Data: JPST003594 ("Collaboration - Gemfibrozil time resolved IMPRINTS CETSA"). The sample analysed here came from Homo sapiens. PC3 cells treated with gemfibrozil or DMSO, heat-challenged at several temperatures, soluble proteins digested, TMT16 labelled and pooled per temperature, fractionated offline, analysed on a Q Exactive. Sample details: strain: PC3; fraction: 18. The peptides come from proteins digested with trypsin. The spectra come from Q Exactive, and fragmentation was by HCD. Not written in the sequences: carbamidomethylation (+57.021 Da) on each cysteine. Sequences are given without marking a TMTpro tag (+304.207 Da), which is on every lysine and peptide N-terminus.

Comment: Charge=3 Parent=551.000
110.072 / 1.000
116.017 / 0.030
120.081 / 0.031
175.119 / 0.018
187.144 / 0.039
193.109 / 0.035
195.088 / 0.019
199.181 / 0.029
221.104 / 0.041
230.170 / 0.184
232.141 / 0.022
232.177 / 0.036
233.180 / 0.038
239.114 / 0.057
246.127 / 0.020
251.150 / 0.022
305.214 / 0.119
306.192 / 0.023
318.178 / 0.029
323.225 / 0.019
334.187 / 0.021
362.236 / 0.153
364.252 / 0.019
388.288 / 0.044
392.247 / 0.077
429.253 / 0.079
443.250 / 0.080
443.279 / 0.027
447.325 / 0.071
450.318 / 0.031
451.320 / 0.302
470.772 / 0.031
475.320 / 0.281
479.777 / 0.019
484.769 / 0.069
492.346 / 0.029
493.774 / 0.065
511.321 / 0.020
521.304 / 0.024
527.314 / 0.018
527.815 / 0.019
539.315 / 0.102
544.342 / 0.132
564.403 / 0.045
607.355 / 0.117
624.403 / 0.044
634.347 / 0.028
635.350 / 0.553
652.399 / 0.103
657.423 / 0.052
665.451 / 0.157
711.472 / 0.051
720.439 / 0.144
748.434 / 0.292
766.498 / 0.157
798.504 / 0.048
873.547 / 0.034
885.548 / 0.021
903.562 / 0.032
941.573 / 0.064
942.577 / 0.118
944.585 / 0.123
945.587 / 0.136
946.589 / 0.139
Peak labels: 110.072 = imm. H, 221.104 = internal HT-H2O, 239.114 = internal HT, 251.150 = internal IH, 305.214 = intact tag, 362.236 = b1, 443.250 = b5^2, 443.279 = y5-H2O^2, 447.325 = a2, 451.320 = y1, 475.320 = b2, 484.769 = b6-H2O^2, 493.774 = b6^2, 607.355 = a3, 635.350 = b3, 665.451 = y3, 720.439 = a4, 748.434 = b4, 766.498 = y4, 885.548 = y5-H2O, 903.562 = y5
Assignment: GICIHTLTK
Estimated probability: 0.98
Molecular formula: C61[13C]14H129N15[15N]4O19S
Calculated mass: 1649.9784 Da
Explained intensity: 63%
Species: Homo sapiens